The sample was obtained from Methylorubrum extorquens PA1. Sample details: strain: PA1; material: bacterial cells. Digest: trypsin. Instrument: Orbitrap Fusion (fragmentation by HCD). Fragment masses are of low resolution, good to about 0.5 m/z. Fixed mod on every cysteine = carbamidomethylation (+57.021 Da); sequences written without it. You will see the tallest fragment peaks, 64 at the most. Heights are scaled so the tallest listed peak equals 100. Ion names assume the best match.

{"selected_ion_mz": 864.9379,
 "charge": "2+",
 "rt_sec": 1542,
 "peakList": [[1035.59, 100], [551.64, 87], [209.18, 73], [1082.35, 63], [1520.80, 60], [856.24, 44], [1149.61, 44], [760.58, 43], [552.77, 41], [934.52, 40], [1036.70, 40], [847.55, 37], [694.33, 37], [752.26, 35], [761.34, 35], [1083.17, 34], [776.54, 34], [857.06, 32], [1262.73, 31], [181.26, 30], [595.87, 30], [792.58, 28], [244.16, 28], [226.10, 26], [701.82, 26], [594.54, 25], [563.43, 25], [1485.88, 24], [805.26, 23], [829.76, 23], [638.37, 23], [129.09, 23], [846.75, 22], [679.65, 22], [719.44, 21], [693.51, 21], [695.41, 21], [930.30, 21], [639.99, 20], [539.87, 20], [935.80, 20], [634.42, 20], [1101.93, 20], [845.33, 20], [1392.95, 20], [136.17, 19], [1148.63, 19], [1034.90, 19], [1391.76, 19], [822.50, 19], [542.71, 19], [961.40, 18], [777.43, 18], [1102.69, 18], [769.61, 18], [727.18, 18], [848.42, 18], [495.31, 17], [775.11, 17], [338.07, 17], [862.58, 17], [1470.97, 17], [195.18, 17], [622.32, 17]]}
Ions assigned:
244.16 y2 +PK
563.43 y4 +YR
634.42 y5 +A
776.54 y7 +AA
934.52 y9 +GT
1035.59 y10 +T
1148.63 y11 +L
1262.73 y12 +N
1391.76 y13 +E
1520.80 y14 +E
209.18 b2 +AH
338.07 b3 +E
694.33 b6 +ENL
1485.88 b14
129.09 y1-H2O
226.10 y2-H2O
181.26 a2
856.24 precursor-H2O 2+
136.17 imm(Y)
695.41 b6 isotope
1036.70 y10 isotope
1392.95 y13 isotope
Best match: AHEENLTGTAAAYRPK - confident
Modifications: none; Calculated mass: 1727.8591 Da; Precursor mass error: +1.2 ppm; Explained intensity: 40%; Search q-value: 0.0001